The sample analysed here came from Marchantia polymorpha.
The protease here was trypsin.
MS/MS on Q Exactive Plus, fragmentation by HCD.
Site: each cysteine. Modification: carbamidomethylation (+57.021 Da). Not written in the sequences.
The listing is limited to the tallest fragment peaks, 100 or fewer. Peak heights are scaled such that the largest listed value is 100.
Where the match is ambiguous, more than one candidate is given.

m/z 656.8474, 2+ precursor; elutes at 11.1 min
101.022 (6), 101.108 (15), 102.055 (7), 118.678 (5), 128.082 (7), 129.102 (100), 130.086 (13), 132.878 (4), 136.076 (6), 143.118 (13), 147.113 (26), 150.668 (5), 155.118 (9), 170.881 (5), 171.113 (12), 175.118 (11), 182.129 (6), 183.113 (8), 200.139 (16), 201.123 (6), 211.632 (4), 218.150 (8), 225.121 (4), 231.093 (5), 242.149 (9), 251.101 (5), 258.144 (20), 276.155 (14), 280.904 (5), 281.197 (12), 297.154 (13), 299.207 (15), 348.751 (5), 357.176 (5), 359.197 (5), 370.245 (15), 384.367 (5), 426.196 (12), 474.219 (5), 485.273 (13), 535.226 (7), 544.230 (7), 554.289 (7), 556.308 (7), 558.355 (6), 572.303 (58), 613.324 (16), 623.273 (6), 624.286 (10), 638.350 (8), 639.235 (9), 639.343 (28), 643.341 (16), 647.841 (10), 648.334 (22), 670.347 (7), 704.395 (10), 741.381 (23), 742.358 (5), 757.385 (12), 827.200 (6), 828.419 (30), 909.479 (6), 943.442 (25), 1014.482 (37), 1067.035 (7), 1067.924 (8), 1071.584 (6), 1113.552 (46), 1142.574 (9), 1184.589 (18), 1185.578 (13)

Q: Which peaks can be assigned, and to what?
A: 101.108 a1; 102.055 imm(E); 129.102 y1-H2O; 130.086 y1-NH3; 143.118 int(AV-CO); 147.113 y1; 171.113 int(AV); 182.129 b2-H2O; 183.113 b2-NH3; 200.139 b2; 242.149 int(AVA); 258.144 y2-H2O; 276.155 y2; 281.197 b3-H2O; 297.154 int(PAQ); 299.207 b3; 357.176 int(AVAD); 370.245 b4; 426.196 int(PAQE); 485.273 b5; 554.289 y5-H2O; 556.308 b6; 572.303 y5; 643.341 y6; 647.841 precursor-H2O 2+; 648.334 precursor-NH3 2+; 670.347 b7; 741.381 b8; 757.385 y7; 828.419 y8; 909.479 b10; 943.442 y9; 1014.482 y10; 1113.552 y11; 1184.589 y12

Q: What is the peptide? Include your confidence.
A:
* KAVADANAPAQEK	confident